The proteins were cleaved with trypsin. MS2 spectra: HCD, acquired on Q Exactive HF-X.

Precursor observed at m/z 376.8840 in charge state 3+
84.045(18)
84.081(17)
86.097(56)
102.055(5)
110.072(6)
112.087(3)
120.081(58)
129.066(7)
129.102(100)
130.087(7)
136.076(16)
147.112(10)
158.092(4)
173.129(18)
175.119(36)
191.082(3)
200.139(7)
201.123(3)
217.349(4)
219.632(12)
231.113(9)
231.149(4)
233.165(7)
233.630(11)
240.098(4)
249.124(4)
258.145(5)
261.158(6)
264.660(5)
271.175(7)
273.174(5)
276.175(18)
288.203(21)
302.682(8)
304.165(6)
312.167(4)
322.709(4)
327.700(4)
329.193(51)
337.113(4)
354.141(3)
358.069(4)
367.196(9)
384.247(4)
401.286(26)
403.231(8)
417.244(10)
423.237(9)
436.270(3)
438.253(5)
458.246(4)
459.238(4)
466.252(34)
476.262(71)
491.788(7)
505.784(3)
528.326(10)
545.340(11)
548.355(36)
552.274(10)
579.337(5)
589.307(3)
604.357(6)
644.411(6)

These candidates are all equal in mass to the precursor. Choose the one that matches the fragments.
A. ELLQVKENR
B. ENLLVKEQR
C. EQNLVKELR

EQNLVKELR, listed as C.

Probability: 0.99
Peak labels: y1 at 175.119, y2 at 288.203, y3 at 417.244, y4 at 545.340, y4++ at 273.174, y5 at 644.411, y5++ at 322.709, y7++ at 436.270, y1-NH3 at 158.092, y2-NH3 at 271.175, y4-NH3++ at 264.660, y8-NH3++ at 491.788, b2-H2O at 240.098, b3-H2O at 354.141, a1 at 102.055, imm(E-H2O) at 84.045, imm(K-NH3) at 84.081, imm(L/I) at 86.097, imm(R-NH3) at 112.087